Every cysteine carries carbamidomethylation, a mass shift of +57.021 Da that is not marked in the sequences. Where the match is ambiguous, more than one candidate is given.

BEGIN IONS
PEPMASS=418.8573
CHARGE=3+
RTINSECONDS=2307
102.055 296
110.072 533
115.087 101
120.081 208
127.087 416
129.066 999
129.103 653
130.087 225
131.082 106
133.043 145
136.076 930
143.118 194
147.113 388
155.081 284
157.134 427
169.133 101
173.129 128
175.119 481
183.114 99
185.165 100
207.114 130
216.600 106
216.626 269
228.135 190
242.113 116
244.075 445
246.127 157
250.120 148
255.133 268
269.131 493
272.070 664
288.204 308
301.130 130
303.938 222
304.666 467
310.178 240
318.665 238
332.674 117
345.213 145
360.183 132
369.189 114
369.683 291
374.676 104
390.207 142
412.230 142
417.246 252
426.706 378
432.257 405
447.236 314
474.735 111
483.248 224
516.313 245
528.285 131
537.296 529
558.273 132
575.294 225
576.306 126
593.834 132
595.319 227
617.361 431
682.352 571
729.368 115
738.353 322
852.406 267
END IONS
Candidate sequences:
  ECLNYQHYK (prob. 0.99)
Modifications: only the fixed ones
Formula: C55H79N15O17S
Error: +0.1 ppm
Source protein: Heterogeneous nuclear ribonucleoprotein K (Hnrnpk, P61979)
Taxon: Mus musculus
Precursor neutral mass: 1253.550 Da
Cleavage: one end was not made by the enzyme
Residues whose order the peaks leave open: E1-C2
Interpreted peaks: imm Y = 136.076, b2-H2O = 272.070, y1-H2O = 129.103, imm H = 110.072, y1 = 147.113, y6^2+ = 426.706, y5 = 738.353, y3 = 447.236, a1 = 102.055, y5^2+ = 369.683, y6 = 852.406, y2 = 310.178, y4 = 575.294, y1-NH3 = 130.087, y7^2+ = 483.248, imm C(cam) = 133.043, y4-NH3 = 558.273, y7-NH3^2+ = 474.735

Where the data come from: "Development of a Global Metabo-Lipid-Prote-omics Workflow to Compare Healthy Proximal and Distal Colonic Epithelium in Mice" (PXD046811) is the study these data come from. The specimen is from Mus musculus. Conditions of this sample: genotype: wild type; health: healthy. The proteins were cleaved with trypsin. Mass spectrometer Q Exactive HF-X, fragmentation HCD.